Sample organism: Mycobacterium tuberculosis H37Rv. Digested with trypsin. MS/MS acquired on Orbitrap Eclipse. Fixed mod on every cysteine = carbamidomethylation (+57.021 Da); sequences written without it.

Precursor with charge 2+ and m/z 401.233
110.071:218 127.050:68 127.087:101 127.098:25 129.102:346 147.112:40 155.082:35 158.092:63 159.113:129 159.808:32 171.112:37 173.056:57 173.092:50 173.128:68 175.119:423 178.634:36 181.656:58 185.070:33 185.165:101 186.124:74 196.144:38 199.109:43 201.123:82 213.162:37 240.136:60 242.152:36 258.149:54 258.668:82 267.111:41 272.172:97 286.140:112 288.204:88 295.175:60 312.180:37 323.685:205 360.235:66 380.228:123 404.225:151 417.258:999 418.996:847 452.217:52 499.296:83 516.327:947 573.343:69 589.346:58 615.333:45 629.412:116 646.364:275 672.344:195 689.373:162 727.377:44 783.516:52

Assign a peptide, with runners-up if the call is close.
1. GDIVGGKR - secure, 99%

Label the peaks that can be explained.
175.119: y1 +R; 360.235: y3 +GK; 417.258: y4 +G; 516.327: y5 +V; 258.668: y5^2+; 629.412: y6 +I; 173.056: b2 +GD; 286.140: b3 +I; 158.092: y1-17; 499.296: y5-17; 258.149: a3; 185.165: internal IV-28; 186.124: internal GK; 213.162: internal IV